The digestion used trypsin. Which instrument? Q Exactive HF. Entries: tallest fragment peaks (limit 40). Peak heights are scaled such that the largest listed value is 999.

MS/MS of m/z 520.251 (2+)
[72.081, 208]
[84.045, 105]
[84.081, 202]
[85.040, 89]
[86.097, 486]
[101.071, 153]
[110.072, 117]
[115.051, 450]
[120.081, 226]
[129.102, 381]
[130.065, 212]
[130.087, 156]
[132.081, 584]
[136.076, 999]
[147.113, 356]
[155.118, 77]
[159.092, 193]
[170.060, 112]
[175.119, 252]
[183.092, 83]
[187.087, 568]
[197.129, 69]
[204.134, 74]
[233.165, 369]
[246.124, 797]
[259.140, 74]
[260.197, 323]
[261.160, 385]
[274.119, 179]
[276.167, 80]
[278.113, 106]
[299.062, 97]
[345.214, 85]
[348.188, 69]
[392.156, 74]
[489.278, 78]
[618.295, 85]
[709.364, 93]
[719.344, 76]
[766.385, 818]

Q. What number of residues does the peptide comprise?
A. Peptide length = 9 residues.

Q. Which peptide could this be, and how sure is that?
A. SWGGYNVTR
Conf.: 99%
Alternatives: n/a

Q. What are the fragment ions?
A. 72.081 -> V immonium, 136.076 -> Y immonium, 159.092 -> W immonium, 175.119 -> y1, 246.124 -> a2, 259.140 -> y2-NH3, 274.119 -> b2, 276.167 -> y2, 278.113 -> internal-GGY, 392.156 -> internal-GGYN, 489.278 -> y4, 709.364 -> y6, 766.385 -> y7

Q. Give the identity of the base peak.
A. The m/z 136.076 peak is Y immonium, meaning the immonium ion of tyrosine.